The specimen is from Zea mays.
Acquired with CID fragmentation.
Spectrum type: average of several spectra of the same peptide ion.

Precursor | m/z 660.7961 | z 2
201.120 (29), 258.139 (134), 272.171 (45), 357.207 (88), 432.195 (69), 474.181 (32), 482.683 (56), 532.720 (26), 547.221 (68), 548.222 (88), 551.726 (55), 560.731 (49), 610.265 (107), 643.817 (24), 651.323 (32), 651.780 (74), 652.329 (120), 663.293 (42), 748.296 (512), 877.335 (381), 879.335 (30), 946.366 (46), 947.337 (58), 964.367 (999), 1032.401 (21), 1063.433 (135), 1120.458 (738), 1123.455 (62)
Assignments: y2 +PR 272.171, y3 +C[Carbamidomethyl] 432.195, y4 +D 547.221, y6 +SN 748.296, y7 +E 877.335, y8 +S 964.367, y8++ 482.683, y9 +V 1063.433, y10 +G 1120.458, y10++ 560.731, y11++ +V 610.265, b2 +TV 201.120, b3 +G 258.139, b4 +V 357.207, y8-H2O 946.366, y8-NH3 947.337, y8-NH3++ 474.181, y10-H2O++ 551.726, p-H2O++ 651.780
Leading candidate: TVGVSESNDC[Carbamidomethyl]PR
Reliability: 0.99
Mods: carbamidomethylation on C10
Matched intensity: 89%
Cleavages seen: 9 of 11
Order not fixed by the main ion series: S7-N8, P11-R12